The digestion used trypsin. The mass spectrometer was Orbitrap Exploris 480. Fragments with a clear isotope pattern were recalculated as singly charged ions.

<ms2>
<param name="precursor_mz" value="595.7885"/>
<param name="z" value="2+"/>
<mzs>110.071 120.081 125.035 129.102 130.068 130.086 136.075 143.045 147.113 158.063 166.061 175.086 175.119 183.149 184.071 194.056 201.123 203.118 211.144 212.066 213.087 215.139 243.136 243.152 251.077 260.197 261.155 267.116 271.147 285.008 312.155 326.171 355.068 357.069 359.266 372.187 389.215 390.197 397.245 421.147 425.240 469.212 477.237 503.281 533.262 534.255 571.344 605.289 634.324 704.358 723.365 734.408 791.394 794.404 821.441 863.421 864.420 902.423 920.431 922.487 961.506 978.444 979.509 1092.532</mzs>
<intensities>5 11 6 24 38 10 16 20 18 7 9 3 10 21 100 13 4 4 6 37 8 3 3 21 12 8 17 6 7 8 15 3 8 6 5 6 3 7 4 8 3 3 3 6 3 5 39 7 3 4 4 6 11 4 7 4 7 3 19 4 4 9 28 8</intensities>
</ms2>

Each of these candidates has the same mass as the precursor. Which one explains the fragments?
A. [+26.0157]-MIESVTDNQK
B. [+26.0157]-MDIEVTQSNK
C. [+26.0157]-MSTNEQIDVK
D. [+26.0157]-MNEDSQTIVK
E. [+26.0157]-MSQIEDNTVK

Chosen: A ([+26.0157]-MIESVTDNQK).

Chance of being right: 90%
Ion assignments: y1 = 147.113 | y3 = 389.215 | y5 = 605.289 | y6 = 704.358 | y7 = 791.394 | y8 = 920.431 | b1 = 158.063 | b2 = 271.147 | y1-H2O = 129.102 | y1-NH3 = 130.086 | y3-NH3 = 372.187 | y8-H2O = 902.423 | b4-H2O = 469.212 | a1 = 130.068 | a2 = 243.152